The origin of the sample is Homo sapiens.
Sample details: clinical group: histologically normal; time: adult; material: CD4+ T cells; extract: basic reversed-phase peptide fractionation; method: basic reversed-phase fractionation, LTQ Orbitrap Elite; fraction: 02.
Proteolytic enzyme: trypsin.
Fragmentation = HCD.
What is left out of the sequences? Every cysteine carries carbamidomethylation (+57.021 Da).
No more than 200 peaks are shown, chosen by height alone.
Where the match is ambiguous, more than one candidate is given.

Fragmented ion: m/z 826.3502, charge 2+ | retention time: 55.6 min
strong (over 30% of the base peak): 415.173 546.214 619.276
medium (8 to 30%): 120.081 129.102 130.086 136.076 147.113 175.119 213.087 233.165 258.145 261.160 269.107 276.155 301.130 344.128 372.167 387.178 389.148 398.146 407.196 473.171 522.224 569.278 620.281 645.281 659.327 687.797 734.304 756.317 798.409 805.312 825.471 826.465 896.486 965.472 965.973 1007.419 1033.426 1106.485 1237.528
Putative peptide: (carb)-AYHMVCLDPDMEK
Reliability: firm
Modifications: carbamylation on the N-terminus
Intensity explained: 75%
Bond coverage: 11 of 12
Species: Homo sapiens
Residues the ladder does not order: A1-Y2
Fragment assignments: 619.28 y5, 415.17 b3, 546.21 b4, 407.20 y3, 213.09 internal DP, 136.08 imm. Y, 147.11 y1, 258.15 y2-H2O, 645.28 b5, 387.18 a3, 473.17 internal PDME, 1237.53 y10, 269.11 internal HM, 1106.49 y9, 1033.43 b8, 129.10 y1-H2O, 276.16 y2, 620.28 y5+i, 301.13 internal YH, 344.13 internal PDM, 389.15 internal CLD, 1007.42 y8, 687.80 y11²⁺, 130.09 y1-NH3, 734.30 y6, 522.22 y4, 805.31 b6